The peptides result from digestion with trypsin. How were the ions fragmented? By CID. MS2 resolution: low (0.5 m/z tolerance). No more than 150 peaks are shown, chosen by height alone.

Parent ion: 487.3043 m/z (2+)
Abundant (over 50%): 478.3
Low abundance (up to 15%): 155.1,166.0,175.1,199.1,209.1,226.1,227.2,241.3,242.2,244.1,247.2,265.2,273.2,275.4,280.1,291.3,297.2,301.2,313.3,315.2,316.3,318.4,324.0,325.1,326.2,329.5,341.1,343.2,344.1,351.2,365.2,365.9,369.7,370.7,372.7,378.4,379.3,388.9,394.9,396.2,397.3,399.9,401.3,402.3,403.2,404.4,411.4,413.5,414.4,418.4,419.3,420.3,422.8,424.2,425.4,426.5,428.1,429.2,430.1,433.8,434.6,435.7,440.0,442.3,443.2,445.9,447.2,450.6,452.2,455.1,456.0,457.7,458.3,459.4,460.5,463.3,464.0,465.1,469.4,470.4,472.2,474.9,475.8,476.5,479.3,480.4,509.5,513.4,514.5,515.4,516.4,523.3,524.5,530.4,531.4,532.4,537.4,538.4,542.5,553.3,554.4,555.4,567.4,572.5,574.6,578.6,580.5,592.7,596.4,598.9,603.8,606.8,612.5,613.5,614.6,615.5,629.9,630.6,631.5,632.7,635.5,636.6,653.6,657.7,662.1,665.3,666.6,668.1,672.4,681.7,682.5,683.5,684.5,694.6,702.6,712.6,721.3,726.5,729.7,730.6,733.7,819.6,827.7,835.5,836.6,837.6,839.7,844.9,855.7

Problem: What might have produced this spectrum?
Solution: ENVVLQK[Label:13C(6)15N(2)]K[Label:13C(6)15N(2)]
Confidence in the match: 99%

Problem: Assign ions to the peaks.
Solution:
precursor-H2O^2: 478.3
y5: 631.5
y4: 532.4
y7^2: 422.8
y6: 730.6
b4-H2O: 424.2
b3-H2O: 325.1
b2: 244.1
b4-H2O M+1: 425.4
y5 M+1: 632.7

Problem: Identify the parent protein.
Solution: Large ribosomal subunit protein uL3 (rplC, A6QJ92), residues 32 to 39.